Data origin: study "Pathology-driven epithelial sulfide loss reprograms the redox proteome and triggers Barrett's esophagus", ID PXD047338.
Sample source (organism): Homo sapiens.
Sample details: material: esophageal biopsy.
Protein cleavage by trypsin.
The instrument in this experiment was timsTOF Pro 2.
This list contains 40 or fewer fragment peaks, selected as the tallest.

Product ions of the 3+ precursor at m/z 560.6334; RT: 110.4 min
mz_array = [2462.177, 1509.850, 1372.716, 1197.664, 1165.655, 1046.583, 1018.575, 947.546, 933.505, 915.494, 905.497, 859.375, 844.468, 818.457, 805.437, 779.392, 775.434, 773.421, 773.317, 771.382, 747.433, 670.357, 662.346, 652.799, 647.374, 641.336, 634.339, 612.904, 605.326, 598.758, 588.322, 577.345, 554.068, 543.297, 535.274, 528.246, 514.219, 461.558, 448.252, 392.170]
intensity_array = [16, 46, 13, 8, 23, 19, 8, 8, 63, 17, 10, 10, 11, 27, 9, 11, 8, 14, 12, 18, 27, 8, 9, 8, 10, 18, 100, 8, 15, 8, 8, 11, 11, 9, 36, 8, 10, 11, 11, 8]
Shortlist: {"AVTDKFLSAIVSSVDK": "90%"}
Precursor error: -21.3 ppm
Explained intensity: 54%
Measured neutral mass: 1678.878 Da
Order taken from the database: A1-D4, S12-K16
Fragment ions: {"y5": 535.274, "y6": 634.339, "y12++": 647.374, "b6": 662.346, "y7": 747.433, "b7": 775.434, "y8": 818.457, "b8-H2O": 844.468, "y9": 905.497, "b9-H2O": 915.494, "b9": 933.505, "y10": 1018.575, "b10": 1046.583, "y11": 1165.655}